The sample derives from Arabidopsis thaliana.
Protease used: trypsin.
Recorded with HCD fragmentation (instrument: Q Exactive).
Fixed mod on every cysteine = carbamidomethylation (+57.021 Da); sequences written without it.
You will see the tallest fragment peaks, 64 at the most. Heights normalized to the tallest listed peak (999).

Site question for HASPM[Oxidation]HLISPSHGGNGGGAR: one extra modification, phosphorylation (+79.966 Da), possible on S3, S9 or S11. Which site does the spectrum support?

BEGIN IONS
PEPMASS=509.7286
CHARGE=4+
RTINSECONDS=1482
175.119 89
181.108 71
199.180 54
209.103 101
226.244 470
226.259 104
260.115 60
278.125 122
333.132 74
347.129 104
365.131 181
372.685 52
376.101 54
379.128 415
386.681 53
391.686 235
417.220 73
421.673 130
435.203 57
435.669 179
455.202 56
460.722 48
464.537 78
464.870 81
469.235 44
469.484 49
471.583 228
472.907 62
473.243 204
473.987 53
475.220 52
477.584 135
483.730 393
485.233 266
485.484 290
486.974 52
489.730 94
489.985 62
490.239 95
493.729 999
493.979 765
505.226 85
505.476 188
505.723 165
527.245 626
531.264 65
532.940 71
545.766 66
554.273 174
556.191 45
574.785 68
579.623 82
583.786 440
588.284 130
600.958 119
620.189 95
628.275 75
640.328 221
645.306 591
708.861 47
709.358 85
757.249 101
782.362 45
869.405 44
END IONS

Assigned site S3: HAS[Phospho]PM[Oxidation]HLISPSHGGNGGGAR. On the basis of b6++ at 379.128, y12++ at 527.245 and y13++ at 583.786, the site that fits is S3, not S9. The fragment evidence, b6++ at 379.128, y12++ at 527.245 and y13++ at 583.786, agrees with S3 but not with S11.

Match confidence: high
Fragment matches:
175.119 → y1
181.108 → a2
209.103 → b2
278.125 → b3-H3PO4
376.101 → b3
379.128 → b6++
386.681 → b7-H3PO4++
391.686 → y9++
417.220 → y5
435.203 → y10++
435.669 → b7++
464.537 → b12+++
464.870 → b12+++ 13C
472.907 → y15+++
475.220 → y11-NH3++
483.730 → y11++
485.233 → parent-H3PO4++++
485.484 → parent-H3PO4++++ 13C
493.729 → parent-CH4SO++++
493.979 → parent-CH4SO++++ 13C
505.226 → parent-H2O++++
505.476 → parent-NH3++++
505.723 → parent-NH3++++ 13C
527.245 → y12++
531.264 → y6
554.273 → y17+++
556.191 → b5-CH4SO
574.785 → y13-H2O++
583.786 → y13++
588.284 → y7
620.189 → b5
628.275 → y8-NH3
640.328 → y14++
645.306 → y8
708.861 → y15++
757.249 → b6
782.362 → y9